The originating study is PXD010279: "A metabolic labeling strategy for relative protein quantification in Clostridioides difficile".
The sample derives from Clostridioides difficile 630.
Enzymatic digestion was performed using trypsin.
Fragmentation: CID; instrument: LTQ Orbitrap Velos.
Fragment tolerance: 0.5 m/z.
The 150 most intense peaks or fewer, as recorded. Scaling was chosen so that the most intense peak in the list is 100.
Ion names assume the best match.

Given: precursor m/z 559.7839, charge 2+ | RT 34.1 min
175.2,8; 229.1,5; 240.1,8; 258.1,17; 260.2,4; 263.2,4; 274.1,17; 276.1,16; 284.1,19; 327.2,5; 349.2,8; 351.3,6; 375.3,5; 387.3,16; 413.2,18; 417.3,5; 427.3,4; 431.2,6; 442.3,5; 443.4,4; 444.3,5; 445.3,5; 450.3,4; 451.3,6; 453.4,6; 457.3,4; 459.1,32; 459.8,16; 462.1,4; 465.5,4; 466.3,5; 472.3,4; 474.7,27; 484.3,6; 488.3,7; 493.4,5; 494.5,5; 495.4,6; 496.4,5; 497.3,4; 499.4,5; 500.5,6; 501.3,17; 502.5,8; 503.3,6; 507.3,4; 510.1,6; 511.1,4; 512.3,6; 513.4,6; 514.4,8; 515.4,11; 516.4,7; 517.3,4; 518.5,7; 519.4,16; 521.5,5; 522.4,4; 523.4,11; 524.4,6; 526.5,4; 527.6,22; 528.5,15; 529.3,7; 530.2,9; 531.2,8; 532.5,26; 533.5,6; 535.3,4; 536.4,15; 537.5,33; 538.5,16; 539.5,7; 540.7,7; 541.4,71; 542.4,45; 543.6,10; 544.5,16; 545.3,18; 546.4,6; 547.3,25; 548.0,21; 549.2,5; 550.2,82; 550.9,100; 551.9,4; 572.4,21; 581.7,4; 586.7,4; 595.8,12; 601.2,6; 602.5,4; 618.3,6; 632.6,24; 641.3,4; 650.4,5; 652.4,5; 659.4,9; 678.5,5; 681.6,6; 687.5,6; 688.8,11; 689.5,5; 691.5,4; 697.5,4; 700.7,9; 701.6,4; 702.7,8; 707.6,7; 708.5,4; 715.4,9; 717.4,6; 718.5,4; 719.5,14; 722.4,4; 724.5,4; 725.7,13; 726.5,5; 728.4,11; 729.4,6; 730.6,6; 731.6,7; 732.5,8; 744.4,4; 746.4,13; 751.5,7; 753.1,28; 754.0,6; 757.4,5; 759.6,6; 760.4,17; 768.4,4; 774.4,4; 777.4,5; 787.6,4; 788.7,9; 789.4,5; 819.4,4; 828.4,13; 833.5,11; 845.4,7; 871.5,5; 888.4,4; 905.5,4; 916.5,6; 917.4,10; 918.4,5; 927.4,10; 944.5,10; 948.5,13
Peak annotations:
ion	m/z
prec-18^2+	550.9
b5	547.3
y5	572.4
y4	501.3
y2	274.1
a3	258.1
y3	387.3
y6	719.5
y8	948.5
b8-17	828.4
y7	833.5
b9	944.5
b9-17	927.4
b5-17	530.2
y1	175.2
b7	732.5
b8	845.4
b6-17	601.2
y4-17	484.3
b6	618.3
Candidates, best first:
1) GLDNM[+15.9949]ANLVR 99%
Modified residues: oxidation on M5; Theoretical neutral mass: 1117.5550 Da; Precursor mass error: -1.6 ppm; Matched intensity: 21%; Backbone bonds with an ion: 8 of 9; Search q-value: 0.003; Observed mass: 1117.553 Da